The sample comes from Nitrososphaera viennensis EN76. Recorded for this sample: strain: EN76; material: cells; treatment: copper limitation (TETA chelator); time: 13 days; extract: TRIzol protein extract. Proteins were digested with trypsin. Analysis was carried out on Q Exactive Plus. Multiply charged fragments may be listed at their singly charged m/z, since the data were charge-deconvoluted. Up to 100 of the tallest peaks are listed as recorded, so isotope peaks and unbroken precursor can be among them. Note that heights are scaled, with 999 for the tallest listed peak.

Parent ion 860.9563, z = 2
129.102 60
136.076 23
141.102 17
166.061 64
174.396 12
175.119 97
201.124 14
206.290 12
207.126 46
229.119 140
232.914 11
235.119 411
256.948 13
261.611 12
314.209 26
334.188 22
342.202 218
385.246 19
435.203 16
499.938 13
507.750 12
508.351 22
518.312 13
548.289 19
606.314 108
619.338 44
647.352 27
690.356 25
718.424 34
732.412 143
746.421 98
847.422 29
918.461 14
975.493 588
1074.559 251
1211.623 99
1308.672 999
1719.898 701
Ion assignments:
- y12+, 1308.67
- y9+, 975.49
- int PH, 235.12
- y10+, 1074.56
- b3+, 342.20
- y6+, 732.41
- b2+, 229.12
- y11++, 606.31
- y11+, 1211.62
- b7+, 746.42
- y1+, 175.12
- int PH-CO, 207.13
- a7+, 718.42
- b6+, 647.35
- a3+, 314.21
- y13++, 690.36
- int PHV, 334.19
- y4+, 548.29
- y3+, 435.20
- a2+, 201.12
Peptide candidates: {"IDLAPHVGADLAIMER": "very strong, 99%"}
Calculated monoisotopic mass: 1719.8978 Da | Share of listed intensity explained: 76% | Bonds covered: 10 of 15 | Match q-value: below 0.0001 | Residues the ladder does not order: I1-D2, G8-D10, L11-A12, M14-E15